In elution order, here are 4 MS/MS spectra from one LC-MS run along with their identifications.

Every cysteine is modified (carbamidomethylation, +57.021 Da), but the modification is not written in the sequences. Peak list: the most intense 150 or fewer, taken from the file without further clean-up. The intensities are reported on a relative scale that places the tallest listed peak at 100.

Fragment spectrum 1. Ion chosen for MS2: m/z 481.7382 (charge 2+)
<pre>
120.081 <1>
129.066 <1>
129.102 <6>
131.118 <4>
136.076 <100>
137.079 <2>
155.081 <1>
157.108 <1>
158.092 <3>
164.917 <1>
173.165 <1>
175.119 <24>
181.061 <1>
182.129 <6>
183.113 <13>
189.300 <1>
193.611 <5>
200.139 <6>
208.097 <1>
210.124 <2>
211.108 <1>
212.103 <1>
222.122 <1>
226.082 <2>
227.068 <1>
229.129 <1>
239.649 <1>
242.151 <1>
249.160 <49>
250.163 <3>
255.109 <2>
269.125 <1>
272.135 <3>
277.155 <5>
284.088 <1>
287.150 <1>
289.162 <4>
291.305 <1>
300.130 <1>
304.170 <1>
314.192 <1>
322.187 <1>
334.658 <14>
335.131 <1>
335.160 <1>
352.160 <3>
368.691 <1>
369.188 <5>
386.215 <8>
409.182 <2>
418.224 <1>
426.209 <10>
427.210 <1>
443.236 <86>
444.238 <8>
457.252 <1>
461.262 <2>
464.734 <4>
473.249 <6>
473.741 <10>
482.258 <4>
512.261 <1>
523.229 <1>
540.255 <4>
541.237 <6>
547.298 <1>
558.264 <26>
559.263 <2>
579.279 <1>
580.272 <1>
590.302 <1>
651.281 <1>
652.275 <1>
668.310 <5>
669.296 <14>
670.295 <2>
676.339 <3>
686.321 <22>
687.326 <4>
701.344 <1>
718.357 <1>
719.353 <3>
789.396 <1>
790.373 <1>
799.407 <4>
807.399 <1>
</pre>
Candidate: YLQN[Deamidated]GPNR [almost certain, 99%]
Observed mass: 961.462 Da
Peak assignments:
imm Y: 136.08
imm Y+i: 137.08
int. GP: 155.08
y1-H2O: 157.11
y1-NH3: 158.09
y1: 175.12
int. PN: 212.10
y4(2+): 222.12
int. LQ: 242.15
a2: 249.16
a2+i: 250.16
int. GPN: 269.13
y2-NH3: 272.14
b2: 277.16
y2: 289.16
y3-NH3: 369.19
y3: 386.22
y4-NH3: 426.21
y4-NH3+i: 427.21
y4: 443.24
y4+i: 444.24
y5-NH3: 541.24
y5: 558.26
y5+i: 559.26
y6-NH3: 669.30
y6-NH3+i: 670.30
y6: 686.32
y6+i: 687.33
y7: 799.41

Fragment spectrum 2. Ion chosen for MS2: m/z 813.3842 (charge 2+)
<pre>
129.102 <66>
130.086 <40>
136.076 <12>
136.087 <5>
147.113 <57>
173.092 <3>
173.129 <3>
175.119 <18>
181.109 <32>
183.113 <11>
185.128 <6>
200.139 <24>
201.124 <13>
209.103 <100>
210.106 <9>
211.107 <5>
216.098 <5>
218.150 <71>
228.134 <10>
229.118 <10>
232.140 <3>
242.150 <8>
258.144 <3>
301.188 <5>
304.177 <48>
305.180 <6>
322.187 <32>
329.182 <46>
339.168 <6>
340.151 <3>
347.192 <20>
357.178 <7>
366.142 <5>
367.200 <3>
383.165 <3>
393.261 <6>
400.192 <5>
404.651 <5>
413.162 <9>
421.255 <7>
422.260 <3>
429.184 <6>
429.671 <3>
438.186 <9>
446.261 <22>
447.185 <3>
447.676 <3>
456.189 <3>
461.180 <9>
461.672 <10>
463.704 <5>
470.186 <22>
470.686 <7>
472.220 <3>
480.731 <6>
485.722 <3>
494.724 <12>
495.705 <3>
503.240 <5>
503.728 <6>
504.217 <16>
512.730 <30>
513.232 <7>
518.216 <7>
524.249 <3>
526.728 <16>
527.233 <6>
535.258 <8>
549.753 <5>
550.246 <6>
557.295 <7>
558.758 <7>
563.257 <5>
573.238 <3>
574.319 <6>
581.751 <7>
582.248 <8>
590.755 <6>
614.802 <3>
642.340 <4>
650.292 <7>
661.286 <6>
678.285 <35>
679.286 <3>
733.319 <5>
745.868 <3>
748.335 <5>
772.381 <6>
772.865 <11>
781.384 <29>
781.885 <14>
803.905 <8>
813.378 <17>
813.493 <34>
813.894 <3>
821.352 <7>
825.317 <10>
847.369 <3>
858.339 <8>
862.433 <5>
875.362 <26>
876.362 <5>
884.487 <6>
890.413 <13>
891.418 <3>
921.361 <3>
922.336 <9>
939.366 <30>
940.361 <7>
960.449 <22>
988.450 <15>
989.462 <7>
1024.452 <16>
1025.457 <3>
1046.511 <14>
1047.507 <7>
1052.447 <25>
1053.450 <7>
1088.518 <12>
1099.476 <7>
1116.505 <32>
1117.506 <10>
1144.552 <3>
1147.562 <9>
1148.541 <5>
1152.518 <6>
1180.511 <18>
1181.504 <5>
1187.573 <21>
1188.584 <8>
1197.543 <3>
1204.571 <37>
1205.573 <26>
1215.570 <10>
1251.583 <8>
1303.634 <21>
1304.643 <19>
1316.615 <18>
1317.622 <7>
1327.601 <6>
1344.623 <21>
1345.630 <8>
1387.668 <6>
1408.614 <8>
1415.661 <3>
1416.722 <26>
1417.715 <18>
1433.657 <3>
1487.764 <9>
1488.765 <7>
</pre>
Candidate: QN[Deamidated]RYDM[Oxidation]NIQVEAK [highly likely, 85%] or Q[Deamidated]NRYDM[Oxidation]NIQVEAK [less likely, 15%]
The fragments leave the site open.
Observed mass: 1624.754 Da
Peak assignments (first sequence):
y1-H2O: 129.10
y1-NH3: 130.09
imm Y: 136.08
y1: 147.11
y2-H2O: 200.14
y2-NH3: 201.12
a2: 216.10
y2: 218.15
y3-H2O: 329.18
int. QVE-H2O: 339.17
y3: 347.19
int. QVE: 357.18
b3-NH3: 383.17
b3: 400.19
b6-NH3(2+): 404.65
b6(2+): 413.16
y4: 446.26
b7-H2O(2+): 461.18
b7-NH3(2+): 461.67
b7(2+): 470.19
b7(2+)+i: 470.69
b8-NH3(2+): 518.22
b8(2+): 526.73
b8(2+)+i: 527.23
a4: 535.26
y5-NH3: 557.30
b4: 563.26
y5: 574.32
b9-H2O(2+): 581.75
b9-NH3(2+): 582.25
b9(2+): 590.76
a5: 650.29
b5: 678.29
b5+i: 679.29
parent-CH4SO(2+): 781.38
parent-CH4SO(2+)+i: 781.89
parent(2+): 813.38
b6: 825.32
b7-CH4SO: 875.36
b7-CH4SO+i: 876.36
y8-CH4SO: 884.49
b7-H2O: 921.36
b7-NH3: 922.34
b7: 939.37
b8-CH4SO: 988.45
a8: 1024.45
a8+i: 1025.46
b8: 1052.45
b8+i: 1053.45
b9-CH4SO: 1116.51
b9-CH4SO+i: 1117.51
a9: 1152.52
b9: 1180.51
b10-CH4SO: 1215.57
b11-CH4SO: 1344.62
b11-CH4SO+i: 1345.63
b11: 1408.61
b12-CH4SO: 1415.66

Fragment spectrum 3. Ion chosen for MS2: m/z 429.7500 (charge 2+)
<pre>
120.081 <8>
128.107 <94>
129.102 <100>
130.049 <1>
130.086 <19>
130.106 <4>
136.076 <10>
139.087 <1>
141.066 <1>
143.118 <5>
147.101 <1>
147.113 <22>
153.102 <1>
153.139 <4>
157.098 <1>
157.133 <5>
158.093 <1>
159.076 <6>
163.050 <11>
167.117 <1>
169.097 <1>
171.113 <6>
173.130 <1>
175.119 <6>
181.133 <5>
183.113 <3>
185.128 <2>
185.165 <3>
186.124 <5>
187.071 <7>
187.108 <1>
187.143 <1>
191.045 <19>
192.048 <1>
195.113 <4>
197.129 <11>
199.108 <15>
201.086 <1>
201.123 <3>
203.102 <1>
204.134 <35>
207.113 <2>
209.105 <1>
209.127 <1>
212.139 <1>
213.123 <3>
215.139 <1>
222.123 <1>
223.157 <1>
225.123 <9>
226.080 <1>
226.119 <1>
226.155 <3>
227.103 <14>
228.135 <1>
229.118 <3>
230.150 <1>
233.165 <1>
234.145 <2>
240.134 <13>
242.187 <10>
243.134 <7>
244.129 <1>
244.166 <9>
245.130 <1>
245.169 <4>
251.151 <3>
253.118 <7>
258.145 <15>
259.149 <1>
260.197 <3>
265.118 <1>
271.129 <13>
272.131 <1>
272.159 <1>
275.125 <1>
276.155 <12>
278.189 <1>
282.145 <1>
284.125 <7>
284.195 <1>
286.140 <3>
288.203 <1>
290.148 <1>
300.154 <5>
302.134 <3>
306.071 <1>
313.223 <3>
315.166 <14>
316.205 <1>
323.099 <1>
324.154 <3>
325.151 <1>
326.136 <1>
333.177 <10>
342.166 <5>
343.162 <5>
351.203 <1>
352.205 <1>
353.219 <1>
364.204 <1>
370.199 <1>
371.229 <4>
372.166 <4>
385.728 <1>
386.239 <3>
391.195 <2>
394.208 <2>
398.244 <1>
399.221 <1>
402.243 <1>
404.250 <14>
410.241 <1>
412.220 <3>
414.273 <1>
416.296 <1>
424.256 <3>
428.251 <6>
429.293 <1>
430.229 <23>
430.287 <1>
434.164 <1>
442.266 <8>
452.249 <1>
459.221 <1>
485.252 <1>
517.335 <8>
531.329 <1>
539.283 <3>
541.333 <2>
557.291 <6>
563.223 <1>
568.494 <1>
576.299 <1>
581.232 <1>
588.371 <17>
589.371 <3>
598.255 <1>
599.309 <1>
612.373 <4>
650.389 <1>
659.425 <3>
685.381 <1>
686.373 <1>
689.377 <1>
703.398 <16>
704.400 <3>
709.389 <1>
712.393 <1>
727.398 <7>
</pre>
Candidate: [Acetyl]-LDALKEK [highly likely, 85%]
Observed mass: 857.485 Da
Peak assignments:
a1: 128.11
y1-H2O: 129.10
y1-NH3: 130.09
y1-H2O+i: 130.11
y1: 147.11
a2: 243.13
b2-H2O: 253.12
y2-H2O: 258.15
y2-H2O+i: 259.15
b2: 271.13
b2+i: 272.13
y2: 276.16
int. DAL: 300.15
int. ALK: 313.22
b3-H2O: 324.15
b3: 342.17
int. LKE-H2O: 353.22
int. LKE: 371.23
y3-H2O: 386.24
y3: 404.25
int. DALK: 428.25
int. ALKE: 442.27
y4: 517.34
y5: 588.37
y5+i: 589.37
y6-H2O: 685.38
y6-NH3: 686.37
y6: 703.40
y6+i: 704.40
b6: 712.39

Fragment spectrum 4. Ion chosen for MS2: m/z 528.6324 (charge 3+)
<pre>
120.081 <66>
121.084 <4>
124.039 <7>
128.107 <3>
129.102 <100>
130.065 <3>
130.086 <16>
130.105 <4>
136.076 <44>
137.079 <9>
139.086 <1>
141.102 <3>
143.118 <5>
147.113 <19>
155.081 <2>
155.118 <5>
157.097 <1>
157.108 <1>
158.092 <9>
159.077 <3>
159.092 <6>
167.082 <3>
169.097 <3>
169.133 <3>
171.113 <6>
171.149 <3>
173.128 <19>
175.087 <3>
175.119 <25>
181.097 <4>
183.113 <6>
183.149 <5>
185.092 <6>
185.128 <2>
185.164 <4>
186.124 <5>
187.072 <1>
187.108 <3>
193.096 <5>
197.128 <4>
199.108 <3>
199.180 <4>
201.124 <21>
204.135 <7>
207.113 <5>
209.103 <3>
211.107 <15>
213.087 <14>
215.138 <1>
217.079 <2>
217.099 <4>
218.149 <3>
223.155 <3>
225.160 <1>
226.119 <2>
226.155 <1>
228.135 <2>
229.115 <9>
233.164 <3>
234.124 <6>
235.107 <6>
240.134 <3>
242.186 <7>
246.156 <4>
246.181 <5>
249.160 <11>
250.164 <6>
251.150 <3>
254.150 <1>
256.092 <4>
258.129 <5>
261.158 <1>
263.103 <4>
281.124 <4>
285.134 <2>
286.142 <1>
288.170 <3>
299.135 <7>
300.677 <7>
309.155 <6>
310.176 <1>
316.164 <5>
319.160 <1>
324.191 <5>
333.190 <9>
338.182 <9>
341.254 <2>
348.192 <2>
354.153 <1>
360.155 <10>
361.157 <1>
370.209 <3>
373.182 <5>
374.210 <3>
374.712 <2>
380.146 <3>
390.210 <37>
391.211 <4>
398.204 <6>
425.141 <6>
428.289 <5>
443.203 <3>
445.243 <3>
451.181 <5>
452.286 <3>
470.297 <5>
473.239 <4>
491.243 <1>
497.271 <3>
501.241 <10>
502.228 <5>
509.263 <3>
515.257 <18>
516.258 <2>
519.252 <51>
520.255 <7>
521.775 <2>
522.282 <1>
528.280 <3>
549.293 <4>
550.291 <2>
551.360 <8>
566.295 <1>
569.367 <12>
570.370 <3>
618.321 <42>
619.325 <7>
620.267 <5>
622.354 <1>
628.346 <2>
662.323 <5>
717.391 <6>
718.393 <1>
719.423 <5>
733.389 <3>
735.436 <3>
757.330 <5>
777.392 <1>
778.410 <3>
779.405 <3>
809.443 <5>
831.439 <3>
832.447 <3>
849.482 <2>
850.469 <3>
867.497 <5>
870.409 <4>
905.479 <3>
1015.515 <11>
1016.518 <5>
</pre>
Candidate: [Acetyl]-VSLKVPSNVVEGSAR [highly likely, 85%]
Observed mass: 1582.875 Da
Peak assignments:
y1-H2O: 157.11
y1-NH3: 158.09
y1: 175.12
a2: 201.12
b2-H2O: 211.11
b2: 229.12
y2: 246.16
int. PSN-H2O: 281.12
int. VEG: 286.14
int. PSN: 299.14
y3-NH3: 316.16
b3-H2O: 324.19
y3: 333.19
int. LKV: 341.25
y4-NH3: 373.18
y4: 390.21
y4+i: 391.21
int. VPSN: 398.20
int. SLKV: 428.29
b4-H2O: 452.29
b4: 470.30
int. PSNVV: 497.27
y5-H2O: 501.24
y5-NH3: 502.23
y5: 519.25
y5+i: 520.26
b5-H2O: 551.36
b5: 569.37
b5+i: 570.37
y6: 618.32
y6+i: 619.33
y7: 717.39
y7+i: 718.39
b7-H2O: 735.44
y8: 831.44
y8+i: 832.45
b8-H2O: 849.48
b8-NH3: 850.47
b8: 867.50
y10: 1015.52
y10+i: 1016.52

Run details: The protease used was trypsin. MS used: Q Exactive.